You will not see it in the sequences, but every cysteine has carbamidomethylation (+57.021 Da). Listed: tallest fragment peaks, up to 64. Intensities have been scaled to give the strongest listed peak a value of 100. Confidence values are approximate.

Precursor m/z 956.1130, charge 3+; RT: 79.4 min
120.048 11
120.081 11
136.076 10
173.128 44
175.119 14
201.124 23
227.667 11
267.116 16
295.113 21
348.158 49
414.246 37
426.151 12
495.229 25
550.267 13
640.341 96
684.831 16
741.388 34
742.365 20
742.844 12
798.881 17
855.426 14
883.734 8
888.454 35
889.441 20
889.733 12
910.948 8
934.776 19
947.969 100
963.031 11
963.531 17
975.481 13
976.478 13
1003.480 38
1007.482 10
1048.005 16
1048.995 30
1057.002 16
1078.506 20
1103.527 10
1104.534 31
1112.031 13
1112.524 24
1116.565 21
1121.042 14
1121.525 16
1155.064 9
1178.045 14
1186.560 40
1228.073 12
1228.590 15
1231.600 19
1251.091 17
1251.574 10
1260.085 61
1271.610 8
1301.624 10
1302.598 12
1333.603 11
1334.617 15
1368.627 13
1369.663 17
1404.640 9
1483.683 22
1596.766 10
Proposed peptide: SLM(+15.99)FMQW(+31.99)GQLLDHDLDFTPEPAAR
Posterior probability: 90%
PTMs: oxidation on M3 and dioxidation on W7; Monoisotopic mass: 2865.3102 Da; Mass error: +2.4 ppm; Source protein: Myeloperoxidase (MPO, P05164); Location: 249-272; Organism: Homo sapiens; Order not fixed by the main ion series: S1-L2, G8-Q9, P19-E20, P21-A23
Labelled peaks: 175.119 y1; 414.246 y4; 640.341 y6; 741.388 y7; 888.454 y8; 1003.480 y9; 1116.565 y10; 1231.600 y11; 684.831 y12++; 1483.683 y13; 1596.766 y14; 798.881 y14++; 855.426 y15++; 947.969 y17++; 1057.002 y18++; 1121.042 y19++; 1186.560 y20++; 1260.085 y21++; 1333.603 y22++; 201.124 b2; 348.158 b3; 495.229 b4; 550.267 y10-NH3++; 910.948 y16-NH3++; 1048.005 y18-H2O++; 1112.031 y19-H2O++; 1112.524 y19-NH3++; 1178.045 y20-NH3++; 1251.091 y21-H2O++; 1251.574 y21-NH3++; 173.128 a2; 934.776 p-CH4SO+++; 267.116 internal M(+15.99)F-CO; 295.113 internal M(+15.99)F; 426.151 internal M(+15.99)FM; 120.081 imm(F)

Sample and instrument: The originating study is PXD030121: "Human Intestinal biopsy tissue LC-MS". This one is from Homo sapiens. Sample details: material: colon biopsy tissue; clinical group: severe ulcerative colitis; treatment: none (no infliximab history). The enzyme used for digestion was trypsin. Acquired on Orbitrap Exploris 480 with HCD.